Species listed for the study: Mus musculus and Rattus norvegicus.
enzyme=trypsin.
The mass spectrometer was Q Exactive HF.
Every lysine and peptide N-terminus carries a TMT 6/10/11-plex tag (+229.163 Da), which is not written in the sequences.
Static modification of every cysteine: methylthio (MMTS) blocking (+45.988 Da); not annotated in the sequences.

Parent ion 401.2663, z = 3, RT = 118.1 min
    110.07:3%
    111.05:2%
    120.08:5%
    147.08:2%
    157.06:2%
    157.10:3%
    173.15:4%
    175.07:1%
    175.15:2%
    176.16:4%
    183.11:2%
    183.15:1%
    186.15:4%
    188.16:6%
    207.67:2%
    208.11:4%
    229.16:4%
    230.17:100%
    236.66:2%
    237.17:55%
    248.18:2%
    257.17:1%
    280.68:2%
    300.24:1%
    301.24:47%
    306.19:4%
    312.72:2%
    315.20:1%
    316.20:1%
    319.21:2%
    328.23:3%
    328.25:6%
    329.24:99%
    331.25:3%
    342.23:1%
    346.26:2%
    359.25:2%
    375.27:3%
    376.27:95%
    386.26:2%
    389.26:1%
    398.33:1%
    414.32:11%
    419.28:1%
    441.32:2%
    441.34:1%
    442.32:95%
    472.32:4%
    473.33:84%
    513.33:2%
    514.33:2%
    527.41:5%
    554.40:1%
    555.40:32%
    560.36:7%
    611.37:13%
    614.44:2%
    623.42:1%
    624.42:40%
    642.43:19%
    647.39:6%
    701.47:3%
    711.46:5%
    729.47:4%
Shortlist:
1. VILSSPK | 95%
Formula: C50[13C]8H102N10[15N]2O14 | Calculated mass: 1200.7848 Da | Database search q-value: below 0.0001 | Stretches of unproven order: none
Matched peaks:
147.08  SS-28 internal
157.06  SS-18 internal
175.07  SS internal
230.17  tag ion
237.17  y2(2+)
280.68  y3(2+)
301.24  a1
329.24  b1
359.25  y1-17
376.27  y1
414.32  a2
442.32  b2
473.33  y2
527.41  a3
555.40  b3
560.36  y3
614.44  a4
624.42  b4-18
642.43  b4
647.39  y4
701.47  a5
711.46  b5-18
729.47  b5